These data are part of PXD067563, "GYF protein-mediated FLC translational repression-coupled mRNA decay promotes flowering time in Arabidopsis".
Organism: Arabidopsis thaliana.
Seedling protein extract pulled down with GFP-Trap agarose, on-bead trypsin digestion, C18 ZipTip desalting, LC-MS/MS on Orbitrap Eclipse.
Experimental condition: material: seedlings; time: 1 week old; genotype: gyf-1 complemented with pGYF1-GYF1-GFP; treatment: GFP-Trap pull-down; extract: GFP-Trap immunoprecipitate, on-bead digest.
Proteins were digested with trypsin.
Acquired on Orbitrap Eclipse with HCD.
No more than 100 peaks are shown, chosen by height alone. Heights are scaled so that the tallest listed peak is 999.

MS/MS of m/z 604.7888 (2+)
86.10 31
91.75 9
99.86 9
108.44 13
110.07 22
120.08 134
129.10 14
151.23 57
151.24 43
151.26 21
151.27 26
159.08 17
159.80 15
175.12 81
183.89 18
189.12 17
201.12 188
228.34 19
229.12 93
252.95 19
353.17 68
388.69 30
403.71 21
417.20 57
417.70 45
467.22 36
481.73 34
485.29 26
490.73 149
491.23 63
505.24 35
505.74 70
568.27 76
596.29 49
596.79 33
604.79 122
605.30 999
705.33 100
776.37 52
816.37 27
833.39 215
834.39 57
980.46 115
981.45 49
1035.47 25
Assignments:
- L/I immonium, 86.10
- H immonium, 110.07
- F immonium, 120.08
- y1, 175.12
- a2, 201.12
- b2, 229.12
- y5(2+), 353.17
- y6(2+), 388.69
- y7(2+), 417.20
- y7(2+) 13C, 417.70
- y3, 467.22
- y8-H2O(2+), 481.73
- y8(2+), 490.73
- y8(2+) 13C, 491.23
- y4, 568.27
- precursor(2+), 604.79
- y5, 705.33
- y6, 776.37
- y7-NH3, 816.37
- y7, 833.39
- y7 13C, 834.39
- y8, 980.46
Best hit: DLFGAHTYER
Assignment confidence: 0.99
Next best: nothing close
Calculated monoisotopic mass: 1207.5622 Da | Mass error: +0.7 ppm | Explained intensity: 53% | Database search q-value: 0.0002 | Measured neutral mass: 1207.563 Da | Order not fixed by the main ion series: D1-L2, Y8-E9